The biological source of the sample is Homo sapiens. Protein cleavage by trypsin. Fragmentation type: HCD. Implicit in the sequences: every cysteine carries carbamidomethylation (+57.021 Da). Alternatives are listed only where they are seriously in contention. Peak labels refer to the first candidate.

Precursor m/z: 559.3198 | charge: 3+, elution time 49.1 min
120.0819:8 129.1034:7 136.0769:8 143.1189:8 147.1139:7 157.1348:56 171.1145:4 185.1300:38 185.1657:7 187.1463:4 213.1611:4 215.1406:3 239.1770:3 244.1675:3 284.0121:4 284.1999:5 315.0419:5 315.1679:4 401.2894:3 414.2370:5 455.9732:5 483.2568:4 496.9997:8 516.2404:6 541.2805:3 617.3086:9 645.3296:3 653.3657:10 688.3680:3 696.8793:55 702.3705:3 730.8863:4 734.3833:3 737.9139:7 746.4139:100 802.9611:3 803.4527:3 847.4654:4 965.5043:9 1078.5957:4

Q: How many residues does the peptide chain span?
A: 15 amino acid residues.

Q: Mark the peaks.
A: y1 +K (147.1139), y8 (965.5043), y8(2+) (483.2568), y9 +I (1078.5957), y11(2+) +NL (653.3657), y12(2+) +S (696.8793), y13(2+) +V (746.4139), y14(2+) +L (802.9611), b2 +AL (185.1300), b3 +V (284.1999), y1-H2O (129.1034), y12-NH3(2+) (688.3680), a2 (157.1348), LV-CO internal (185.1657), LV internal (213.1611), SNL internal (315.1679), LVSN internal (414.2370)

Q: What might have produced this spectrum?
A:
1) ALVSNLISTKEELMK [99%]

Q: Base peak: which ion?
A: The peak at m/z 746.4139 is the ion y13(2+), which here means the last 13 residues (VSNLISTKEELMK), charge 2+.

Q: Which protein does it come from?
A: Nesprin-2 (SYNE2, Q8WXH0), residues 3405 to 3419.

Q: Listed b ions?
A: b2 and b3.

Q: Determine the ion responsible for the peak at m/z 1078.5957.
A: Ion y9 is the peak at m/z 1078.5957: the last 9 residues (ISTKEELMK), charge 1+.